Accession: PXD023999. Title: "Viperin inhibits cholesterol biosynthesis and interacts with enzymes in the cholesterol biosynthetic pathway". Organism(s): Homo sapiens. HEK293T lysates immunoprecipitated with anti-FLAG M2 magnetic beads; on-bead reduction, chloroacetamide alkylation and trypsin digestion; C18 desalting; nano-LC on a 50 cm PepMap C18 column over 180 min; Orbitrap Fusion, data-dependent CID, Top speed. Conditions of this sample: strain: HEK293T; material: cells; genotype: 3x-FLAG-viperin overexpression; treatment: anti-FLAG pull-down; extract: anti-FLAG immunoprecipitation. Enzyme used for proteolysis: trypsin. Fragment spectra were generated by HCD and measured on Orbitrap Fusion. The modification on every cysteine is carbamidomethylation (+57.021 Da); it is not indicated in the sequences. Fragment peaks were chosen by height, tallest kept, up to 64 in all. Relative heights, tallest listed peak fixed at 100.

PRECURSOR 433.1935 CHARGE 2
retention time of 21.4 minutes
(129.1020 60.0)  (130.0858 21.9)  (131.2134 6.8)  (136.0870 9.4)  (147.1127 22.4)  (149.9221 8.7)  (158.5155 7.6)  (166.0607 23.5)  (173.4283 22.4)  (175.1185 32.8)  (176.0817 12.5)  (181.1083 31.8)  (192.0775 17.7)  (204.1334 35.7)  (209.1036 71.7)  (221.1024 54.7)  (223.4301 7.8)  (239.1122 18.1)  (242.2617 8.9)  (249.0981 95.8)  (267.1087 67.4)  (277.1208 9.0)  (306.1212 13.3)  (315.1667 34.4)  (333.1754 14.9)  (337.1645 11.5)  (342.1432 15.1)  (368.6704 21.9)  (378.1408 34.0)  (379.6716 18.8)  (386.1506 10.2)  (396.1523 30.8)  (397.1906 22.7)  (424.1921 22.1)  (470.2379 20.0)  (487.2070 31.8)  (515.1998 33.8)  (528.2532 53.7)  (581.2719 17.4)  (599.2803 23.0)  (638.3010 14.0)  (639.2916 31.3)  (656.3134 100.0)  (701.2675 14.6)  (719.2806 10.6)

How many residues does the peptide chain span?
7 residues long.

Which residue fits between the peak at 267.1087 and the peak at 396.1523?
It works out to 129.0436, which fits glutamate (E) (residue mass 129.0426).

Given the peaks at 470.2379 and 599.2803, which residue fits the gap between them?
The residue mass of glutamate (E) is 129.0426, which matches the gap of 129.0424.

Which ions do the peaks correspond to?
{"y1 +K": 147.1127, "y2 +G": 204.1334, "y3 +E": 333.1754, "y4 +H": 470.2379, "y5 +E": 599.2803, "y6^2 +H": 368.6704, "b2 +EH": 267.1087, "b3 +E": 396.1523, "b6 +HEG": 719.2806, "y1-18": 129.1020, "y1-17": 130.0858, "y3-18": 315.1667, "y5-18": 581.2719, "b2-18": 249.0981, "b3-18": 378.1408, "b4-18": 515.1998, "b6-18": 701.2675, "a2": 239.1122, "parent-18^2": 424.1921}

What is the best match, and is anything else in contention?
EHEHEGK [0.99]

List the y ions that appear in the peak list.
y1, y2, y3, y4, y5 and y6.

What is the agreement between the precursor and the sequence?
The mass error is -0.2 ppm, as the calculated m/z is 433.1936.